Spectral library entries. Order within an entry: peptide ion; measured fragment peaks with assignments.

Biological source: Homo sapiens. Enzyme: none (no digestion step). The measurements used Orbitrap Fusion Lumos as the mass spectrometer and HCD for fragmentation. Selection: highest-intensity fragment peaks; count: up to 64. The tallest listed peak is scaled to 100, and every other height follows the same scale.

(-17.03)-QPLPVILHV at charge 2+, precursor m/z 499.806
110.071 5 imm(H)
115.075 7
117.054 9
132.102 3
133.064 6
133.086 12
145.086 5
147.102 18
161.080 3
161.117 3
169.134 35 internal-PV-CO
177.112 3
178.217 3
181.097 10 a2
183.149 3 internal-PL-CO
191.128 14
197.128 13 internal-PV
202.107 3
202.921 3
203.121 11
205.143 4
209.092 13 b2
211.144 3 internal-PL
234.123 3
237.135 3 y2-H2O
251.150 11 internal-LH
255.145 51 y2
266.683 4
280.681 14
282.217 7
289.686 6
294.179 4 a3
302.105 7
310.212 12 internal-LPV
339.221 100 y6^2+
341.661 3
359.222 3
364.235 11 internal-ILH
368.229 21 y3
391.234 5 a4
392.733 4
395.764 4 y7^2+
398.203 7
419.230 4 b4
423.296 7 internal-LPVI
443.225 3
463.303 5 y4-H2O
481.314 41 y4
490.302 11 a5
518.297 6 b5
532.361 5
536.379 3
560.355 16 internal-PVILH
569.230 3
578.366 3
580.381 22 y5
659.425 3
677.434 54 y6
706.372 5
767.437 12
787.424 3
790.518 6 y7
866.506 5
988.909 3
Probability correct: 99%

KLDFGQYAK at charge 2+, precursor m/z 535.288
110.071 8
118.086 6
120.081 16 imm(F)
127.087 5
129.102 100 y1-H2O
130.086 8 y1-NH3
136.076 24 imm(Y)
141.102 6
143.118 8
147.113 13 y1
155.082 4
156.077 4
165.054 5
166.086 9
169.097 7
171.076 8
171.113 6
173.128 28
182.081 14
186.087 5 internal-GQ
187.108 5
197.165 7
200.139 4 y2-H2O
201.123 10 y2-NH3
218.150 8 y2
226.119 4
229.155 4
233.165 5
240.134 4
242.150 7
242.187 4 b2
260.197 4
281.051 7
286.176 12
299.061 21
357.214 7 b3
381.213 9 y3
397.736 4
415.036 10
429.230 7
479.290 5
503.108 4
512.767 8
526.775 16 precursor-NH3^2+
526.817 4
566.294 13 y5
646.332 4
659.339 5
672.335 5 b6-NH3
689.362 10 b6
698.319 4
713.361 26 y6
774.372 7
811.472 15
824.429 4 a7
828.389 65 y7
852.429 8 b7
859.464 7
868.416 28
887.459 7
923.461 12 b8
941.473 54 y8
942.567 5
951.453 4
Probability correct: 99%

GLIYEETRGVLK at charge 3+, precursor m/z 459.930
120.081 6
123.117 2
129.102 4 y1-H2O
130.086 2 y1-NH3
133.086 2
136.076 8 imm(Y)
141.066 1
143.118 13 a2
147.113 4 y1
159.065 8
166.086 6
171.113 3 b2
175.096 1
184.170 4
199.180 2
202.108 1
216.123 5
245.150 2
246.134 1
249.160 4
260.149 2
260.197 2 y2
265.118 3
267.134 1
277.155 1
293.113 3
303.107 1
320.134 27
351.201 1
360.165 100
401.742 1 y7^2+
404.191 4
412.274 2
457.260 2 y8-H2O^2+
466.265 4 y8^2+
547.796 19 y9^2+
604.338 7 y10^2+
673.435 2 y6
785.406 1
802.478 5 y7
807.400 1
835.396 2
920.485 2
931.522 8 y8
948.480 5
1061.565 2
1094.585 3 y9
Probability correct: 99%